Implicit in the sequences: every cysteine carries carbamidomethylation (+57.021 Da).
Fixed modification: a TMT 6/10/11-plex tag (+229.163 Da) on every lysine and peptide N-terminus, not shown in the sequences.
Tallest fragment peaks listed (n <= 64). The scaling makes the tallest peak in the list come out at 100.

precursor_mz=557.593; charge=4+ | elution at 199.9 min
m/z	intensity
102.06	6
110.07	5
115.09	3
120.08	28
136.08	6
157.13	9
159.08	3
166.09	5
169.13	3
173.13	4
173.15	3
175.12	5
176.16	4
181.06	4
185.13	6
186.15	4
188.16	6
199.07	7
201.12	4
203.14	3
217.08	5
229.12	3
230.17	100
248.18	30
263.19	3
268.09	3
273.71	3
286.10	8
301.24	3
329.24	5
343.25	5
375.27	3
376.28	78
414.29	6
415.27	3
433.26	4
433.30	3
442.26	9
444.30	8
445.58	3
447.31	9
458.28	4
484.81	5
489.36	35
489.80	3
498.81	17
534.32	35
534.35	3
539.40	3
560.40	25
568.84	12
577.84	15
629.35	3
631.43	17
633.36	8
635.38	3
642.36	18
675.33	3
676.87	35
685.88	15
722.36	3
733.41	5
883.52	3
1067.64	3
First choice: RPVEATLASESLLAALK
Reliability: 99%
Mods: only the fixed ones; Intensity explained: 70%; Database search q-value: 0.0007; Order not shown by the fragments: R1-T6
Labelled peaks: y1 (376.28); y2 (489.36); y3 (560.40); y4 (631.43); b6 (883.52); b6^2 (442.26); b7^2 (498.81); b8 (1067.64); b8^2 (534.32); b9^2 (577.84); b10^2 (642.36); b11^2 (685.88); b6-H2O^2 (433.26); b7-H2O^2 (489.80); b9-H2O^2 (568.84); b10-H2O^2 (633.36); b11-H2O^2 (676.87); b12-H2O^2 (733.41); internal LA-CO (157.13); internal AS (159.08); internal SL-CO (173.13); internal LA (185.13); internal SE-H2O (199.07); internal SL (201.12); internal SE (217.08); internal VE (229.12); Imm-E (102.06); tag ion (230.17)

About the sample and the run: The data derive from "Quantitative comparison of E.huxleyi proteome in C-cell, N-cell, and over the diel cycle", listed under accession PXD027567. The specimen is from Emiliania huxleyi. Proteolytic enzyme: trypsin. Precursors were fragmented using HCD; instrument: Q Exactive HF.